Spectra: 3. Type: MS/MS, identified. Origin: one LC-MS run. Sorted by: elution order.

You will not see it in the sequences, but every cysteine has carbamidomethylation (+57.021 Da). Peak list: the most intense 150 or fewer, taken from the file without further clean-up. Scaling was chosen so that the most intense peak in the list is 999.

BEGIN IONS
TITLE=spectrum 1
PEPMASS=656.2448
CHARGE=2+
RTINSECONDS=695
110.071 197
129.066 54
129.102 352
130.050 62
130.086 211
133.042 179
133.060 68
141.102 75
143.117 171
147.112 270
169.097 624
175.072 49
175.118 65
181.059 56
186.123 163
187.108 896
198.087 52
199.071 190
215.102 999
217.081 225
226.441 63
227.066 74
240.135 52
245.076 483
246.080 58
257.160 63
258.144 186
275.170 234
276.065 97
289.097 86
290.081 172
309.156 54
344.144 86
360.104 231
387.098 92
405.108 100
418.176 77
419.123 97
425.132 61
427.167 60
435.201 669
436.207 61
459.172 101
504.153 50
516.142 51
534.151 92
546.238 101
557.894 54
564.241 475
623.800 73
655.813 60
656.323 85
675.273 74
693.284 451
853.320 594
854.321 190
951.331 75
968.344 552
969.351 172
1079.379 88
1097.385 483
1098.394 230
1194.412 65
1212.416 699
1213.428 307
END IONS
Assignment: VDEDCEECQK
Certainty: 0.99
Precursor mass error: -0.3 ppm | Observed mass: 1310.475 Da
Ion assignments: [(147.11, "y1"), (275.17, "y2"), (435.20, "y3"), (564.24, "y4"), (693.28, "y5"), (853.32, "y6"), (427.17, "y6^2+"), (968.34, "y7"), (1097.39, "y8"), (1212.42, "y9"), (215.10, "b2"), (344.14, "b3"), (459.17, "b4"), (129.10, "y1-H2O"), (130.09, "y1-NH3"), (257.16, "y2-H2O"), (258.14, "y2-NH3"), (418.18, "y3-NH3"), (546.24, "y4-H2O"), (675.27, "y5-H2O"), (1079.38, "y8-H2O"), (1194.41, "y9-H2O"), (187.11, "a2"), (217.08, "internal-DE-CO"), (227.07, "internal-DE-H2O"), (245.08, "internal-DE"), (276.07, "internal-DC"), (289.10, "internal-CQ"), (290.08, "internal-CE"), (360.10, "internal-DED"), (387.10, "internal-EDC-H2O"), (405.11, "internal-EDC"), (419.12, "internal-CEE"), (534.15, "internal-EDCE"), (133.04, "Imm-C(cam)"), (246.08, "internal-DE M+1"), (436.21, "y3 M+1"), (854.32, "y6 M+1"), (969.35, "y7 M+1"), (1098.39, "y8 M+1"), (1213.43, "y9 M+1")]

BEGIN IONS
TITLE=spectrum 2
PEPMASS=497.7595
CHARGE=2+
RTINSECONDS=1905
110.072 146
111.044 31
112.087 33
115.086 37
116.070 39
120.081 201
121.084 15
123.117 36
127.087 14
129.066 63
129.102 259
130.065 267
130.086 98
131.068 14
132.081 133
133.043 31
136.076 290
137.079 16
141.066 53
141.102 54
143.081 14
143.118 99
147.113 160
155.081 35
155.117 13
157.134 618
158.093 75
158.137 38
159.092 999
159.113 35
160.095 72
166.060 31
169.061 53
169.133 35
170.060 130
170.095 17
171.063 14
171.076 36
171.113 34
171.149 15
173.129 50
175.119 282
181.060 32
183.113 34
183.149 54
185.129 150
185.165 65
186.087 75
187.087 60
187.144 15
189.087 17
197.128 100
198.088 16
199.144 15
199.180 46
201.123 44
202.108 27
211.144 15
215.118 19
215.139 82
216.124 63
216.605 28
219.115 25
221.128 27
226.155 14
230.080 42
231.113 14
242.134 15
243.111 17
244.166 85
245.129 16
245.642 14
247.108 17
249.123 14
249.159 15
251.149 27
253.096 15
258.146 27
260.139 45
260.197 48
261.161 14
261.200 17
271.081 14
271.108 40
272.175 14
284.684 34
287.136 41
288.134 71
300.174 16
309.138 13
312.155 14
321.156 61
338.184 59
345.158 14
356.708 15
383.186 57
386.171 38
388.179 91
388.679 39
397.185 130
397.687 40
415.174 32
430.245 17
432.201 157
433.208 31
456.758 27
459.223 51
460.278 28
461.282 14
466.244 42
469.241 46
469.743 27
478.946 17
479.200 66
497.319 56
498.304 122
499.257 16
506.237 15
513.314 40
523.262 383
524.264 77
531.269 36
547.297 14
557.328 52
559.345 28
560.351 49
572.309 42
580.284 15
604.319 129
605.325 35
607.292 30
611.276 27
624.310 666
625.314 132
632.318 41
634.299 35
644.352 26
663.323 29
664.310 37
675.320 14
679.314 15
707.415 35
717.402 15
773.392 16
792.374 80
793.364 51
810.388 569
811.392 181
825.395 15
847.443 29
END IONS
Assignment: ALWTGQYR
Certainty: 0.99
Precursor mass error: +1.2 ppm | Observed mass: 993.504 Da
Ion assignments: [(175.12, "y1"), (338.18, "y2"), (466.24, "y3"), (523.26, "y4"), (624.31, "y5"), (810.39, "y6"), (185.13, "b2"), (158.09, "y1-NH3"), (321.16, "y2-NH3"), (506.24, "y4-NH3"), (792.37, "y6-H2O"), (793.36, "y6-NH3"), (397.19, "y6-NH3^2+"), (157.13, "a2"), (186.09, "internal-GQ"), (260.14, "internal-WT-CO"), (287.14, "internal-TGQ"), (288.13, "internal-WT"), (345.16, "internal-WTG"), (112.09, "Imm-R-NH3"), (136.08, "Imm-Y"), (159.09, "Imm-W"), (137.08, "Imm-Y M+1"), (158.14, "a2 M+1"), (160.10, "Imm-W M+1"), (397.69, "y6-NH3^2+ M+1"), (524.26, "y4 M+1"), (625.31, "y5 M+1"), (811.39, "y6 M+1")]

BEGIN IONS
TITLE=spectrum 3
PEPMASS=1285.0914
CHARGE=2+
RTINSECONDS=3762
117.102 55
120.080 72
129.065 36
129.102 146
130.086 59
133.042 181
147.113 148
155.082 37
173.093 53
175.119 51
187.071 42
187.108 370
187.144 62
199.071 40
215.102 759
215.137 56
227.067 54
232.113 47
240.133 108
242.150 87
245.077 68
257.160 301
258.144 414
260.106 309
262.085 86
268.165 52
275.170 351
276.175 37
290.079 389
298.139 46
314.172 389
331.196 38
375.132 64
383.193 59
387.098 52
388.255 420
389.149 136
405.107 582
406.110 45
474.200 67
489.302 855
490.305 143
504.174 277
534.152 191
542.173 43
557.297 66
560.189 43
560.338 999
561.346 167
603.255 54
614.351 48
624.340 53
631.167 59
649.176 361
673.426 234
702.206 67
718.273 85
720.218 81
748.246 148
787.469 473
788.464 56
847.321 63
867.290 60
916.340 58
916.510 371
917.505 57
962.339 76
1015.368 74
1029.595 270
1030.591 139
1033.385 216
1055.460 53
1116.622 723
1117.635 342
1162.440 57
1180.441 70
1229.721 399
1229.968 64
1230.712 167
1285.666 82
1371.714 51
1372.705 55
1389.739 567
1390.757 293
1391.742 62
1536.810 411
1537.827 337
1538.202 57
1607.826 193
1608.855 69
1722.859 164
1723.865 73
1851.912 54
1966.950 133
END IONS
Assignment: DVVCEDEDAFCLSLENIATLQK
Certainty: 0.99
Precursor mass error: -1.6 ppm | Observed mass: 2568.168 Da
Ion assignments: [(147.11, "y1"), (275.17, "y2"), (388.26, "y3"), (489.30, "y4"), (560.34, "y5"), (673.43, "y6"), (787.47, "y7"), (916.51, "y8"), (1029.60, "y9"), (1116.62, "y10"), (1229.72, "y11"), (1389.74, "y12"), (1536.81, "y13"), (1607.83, "y14"), (1722.86, "y15"), (1851.91, "y16"), (1966.95, "y17"), (215.10, "b2"), (314.17, "b3"), (474.20, "b4"), (603.26, "b5"), (718.27, "b6"), (847.32, "b7"), (962.34, "b8"), (1033.39, "b9"), (1180.44, "b10"), (129.10, "y1-H2O"), (130.09, "y1-NH3"), (257.16, "y2-H2O"), (258.14, "y2-NH3"), (1371.71, "y12-H2O"), (1372.71, "y12-NH3"), (1015.37, "b9-H2O"), (1162.44, "b10-H2O"), (187.11, "a2"), (155.08, "internal-AT-H2O"), (173.09, "internal-AT"), (187.07, "internal-DA"), (187.14, "internal-TL-CO"), (215.14, "internal-TL"), (227.07, "internal-ED-H2O"), (232.11, "internal-VC-CO"), (242.15, "internal-LQ"), (245.08, "internal-ED"), (260.11, "internal-VC"), (262.09, "internal-CE-CO"), (290.08, "internal-CE"), (387.10, "internal-CED-H2O"), (389.15, "internal-VCE"), (405.11, "internal-CED"), (504.17, "internal-VCED"), (534.15, "internal-CEDE"), (120.08, "Imm-F"), (133.04, "Imm-C(cam)"), (276.18, "y2 M+1"), (406.11, "internal-CED M+1"), (490.31, "y4 M+1"), (561.35, "y5 M+1"), (917.51, "y8 M+1"), (1030.59, "y9 M+1"), (1117.64, "y10 M+1"), (1723.87, "y15 M+1")]

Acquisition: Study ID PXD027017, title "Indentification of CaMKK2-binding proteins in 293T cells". Taxon: Homo sapiens. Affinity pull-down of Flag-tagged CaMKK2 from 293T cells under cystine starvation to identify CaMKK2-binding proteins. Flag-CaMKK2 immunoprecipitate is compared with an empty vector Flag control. Flag immunoprecipitation from 293T cells overexpressing Flag-EV or Flag-CaMKK2; SDS-PAGE separation, in-gel digestion, peptide extraction; LC-MS/MS on Q Exactive; Proteome Discoverer 2.1. Digestion was done with trypsin. Recorded with HCD fragmentation (instrument: Q Exactive).